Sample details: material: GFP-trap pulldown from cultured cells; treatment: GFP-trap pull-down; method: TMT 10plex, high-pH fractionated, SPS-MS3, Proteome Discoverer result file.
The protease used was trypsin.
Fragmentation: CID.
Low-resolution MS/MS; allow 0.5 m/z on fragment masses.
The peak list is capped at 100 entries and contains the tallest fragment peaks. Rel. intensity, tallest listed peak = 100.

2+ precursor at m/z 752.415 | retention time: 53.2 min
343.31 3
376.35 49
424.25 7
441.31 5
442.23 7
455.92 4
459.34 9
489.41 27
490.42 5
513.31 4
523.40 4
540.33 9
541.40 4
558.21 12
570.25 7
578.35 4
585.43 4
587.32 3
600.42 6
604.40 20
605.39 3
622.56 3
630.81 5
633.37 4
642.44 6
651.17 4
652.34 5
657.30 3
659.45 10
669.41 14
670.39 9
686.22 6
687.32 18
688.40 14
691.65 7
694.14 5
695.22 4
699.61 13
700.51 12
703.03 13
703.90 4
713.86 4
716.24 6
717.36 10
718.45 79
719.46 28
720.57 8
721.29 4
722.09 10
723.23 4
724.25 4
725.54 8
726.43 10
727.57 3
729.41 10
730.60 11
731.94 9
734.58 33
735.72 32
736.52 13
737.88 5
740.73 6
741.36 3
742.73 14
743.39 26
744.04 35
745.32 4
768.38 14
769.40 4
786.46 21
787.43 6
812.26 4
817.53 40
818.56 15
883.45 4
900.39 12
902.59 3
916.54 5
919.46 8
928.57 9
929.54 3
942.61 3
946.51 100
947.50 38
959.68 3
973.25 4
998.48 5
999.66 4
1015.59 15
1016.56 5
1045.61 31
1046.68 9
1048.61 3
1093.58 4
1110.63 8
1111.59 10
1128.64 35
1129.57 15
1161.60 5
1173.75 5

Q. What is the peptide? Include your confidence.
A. VSGSQVEVNDIK[+229.1629], 99%

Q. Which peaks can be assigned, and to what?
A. 376.35 = y1 | 441.31 = b5-H2O | 442.23 = b5-NH3 | 459.34 = b5 | 489.41 = y2 | 490.42 = y2 13C | 540.33 = b6-H2O | 558.21 = b6 | 604.40 = y3 | 605.39 = y3 13C | 659.45 = y10++ or a7 | 669.41 = b7-H2O | 687.32 = b7 | 703.03 = y11++ | 718.45 = y4 | 719.46 = y4 13C | 743.39 = precursor-H2O++ | 768.38 = b8-H2O | 786.46 = b8 | 787.43 = b8 13C | 817.53 = y5 | 818.56 = y5 13C | 883.45 = b9-NH3 | 900.39 = b9 | 928.57 = y6-H2O | 946.51 = y6 | 947.50 = y6 13C | 998.48 = b10-NH3 | 999.66 = b10-NH3 13C | 1015.59 = b10 | 1016.56 = b10 13C | 1045.61 = y7 | 1046.68 = y7 13C | 1110.63 = b11-H2O | 1111.59 = b11-NH3 | 1128.64 = b11 | 1129.57 = b11 13C | 1173.75 = y8